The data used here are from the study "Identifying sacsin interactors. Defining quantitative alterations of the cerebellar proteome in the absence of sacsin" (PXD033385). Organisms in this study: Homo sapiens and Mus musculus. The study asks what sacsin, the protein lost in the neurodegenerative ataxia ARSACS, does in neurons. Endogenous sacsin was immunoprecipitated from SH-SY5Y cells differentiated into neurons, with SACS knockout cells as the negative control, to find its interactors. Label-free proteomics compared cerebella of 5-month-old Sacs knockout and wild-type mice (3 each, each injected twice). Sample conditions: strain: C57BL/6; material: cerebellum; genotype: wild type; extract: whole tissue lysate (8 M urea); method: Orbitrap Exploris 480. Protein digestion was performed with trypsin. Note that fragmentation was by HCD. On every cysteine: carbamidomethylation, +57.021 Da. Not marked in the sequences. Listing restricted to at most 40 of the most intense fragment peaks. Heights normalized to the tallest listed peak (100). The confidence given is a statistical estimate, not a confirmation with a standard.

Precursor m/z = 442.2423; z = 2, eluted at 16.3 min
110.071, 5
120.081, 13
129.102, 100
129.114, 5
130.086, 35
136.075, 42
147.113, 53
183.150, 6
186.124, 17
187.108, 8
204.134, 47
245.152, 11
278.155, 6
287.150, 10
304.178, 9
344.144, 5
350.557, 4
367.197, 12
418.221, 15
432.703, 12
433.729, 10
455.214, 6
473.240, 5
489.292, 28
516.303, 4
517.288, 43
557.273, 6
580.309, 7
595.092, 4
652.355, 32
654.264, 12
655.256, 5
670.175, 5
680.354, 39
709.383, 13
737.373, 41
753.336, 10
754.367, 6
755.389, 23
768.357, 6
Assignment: FRNVYGK 98%
Calculated monoisotopic mass: 882.4712 Da
Mass error: -1.3 ppm
Matched intensity: 80%
Bonds covered: 5 of 6
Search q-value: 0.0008
Measured neutral mass: 882.470 Da
Stretches of unproven order: F1-R2
Fragment assignments: y1 (147.113), y2 (204.134), y3 (367.197), y5 (580.309), b2 (304.178), b3 (418.221), b4 (517.288), b5 (680.354), b6 (737.373), y1-H2O (129.102), y1-NH3 (130.086), y2-H2O (186.124), y2-NH3 (187.108), b2-NH3 (287.150), a4 (489.292), a5 (652.355), a6 (709.383), precursor-NH3^2+ (433.729), imm F (120.081), imm R (129.114), imm Y (136.075)